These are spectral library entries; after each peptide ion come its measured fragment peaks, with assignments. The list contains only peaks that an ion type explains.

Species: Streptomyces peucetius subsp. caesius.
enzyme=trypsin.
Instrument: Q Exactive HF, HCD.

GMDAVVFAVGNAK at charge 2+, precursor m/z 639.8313
120.081,13.8 F immonium
129.103,25.0 y1-H2O
143.118,13.8 internal AV-CO
147.114,15.6 y1
159.077,21.4 internal DA-CO
161.074,52.3 a2
171.113,25.2 internal AV
187.071,17.5 internal DA
189.069,53.8 b2
218.150,25.0 y2
286.140,22.8 internal DAV
304.096,100.0 b3
318.181,22.1 internal VFA
332.193,19.9 y3
347.139,15.3 a4
375.134,36.1 b4
389.215,60.4 y4
446.204,12.9 a5
474.204,22.1 b5
488.284,52.9 y5
559.321,32.5 y6
706.386,72.4 y7
805.458,72.8 y8
1090.586,14.1 y11
Conf.: 0.99

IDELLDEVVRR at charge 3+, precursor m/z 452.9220
102.055,13.4 E immonium
112.087,12.1 R-NH3 immonium
158.092,7.9 y1-NH3
175.119,81.9 y1
201.123,32.7 a2
215.138,22.5 internal EL-CO
217.082,17.6 internal DE-CO
229.118,42.4 b2
243.133,8.1 internal EL
245.077,56.3 internal DE
320.697,9.2 y5-H2O(2+)
329.703,84.4 y5(2+)
330.166,6.7 a3
340.151,7.6 b3-H2O
358.160,24.4 b3
387.217,12.1 y6(2+)
413.261,10.0 y3-NH3
443.758,29.4 y7(2+)
500.302,54.8 y8(2+)
555.815,26.9 y9-H2O(2+)
564.822,73.0 y9(2+)
613.824,7.8 y10-NH3(2+)
622.336,100.0 y10(2+)
641.377,11.9 y5-NH3
658.405,6.8 y5
756.399,24.4 y6-NH3
773.422,7.8 y6
869.483,10.6 y7-NH3
886.515,8.0 y7
Conf.: 0.99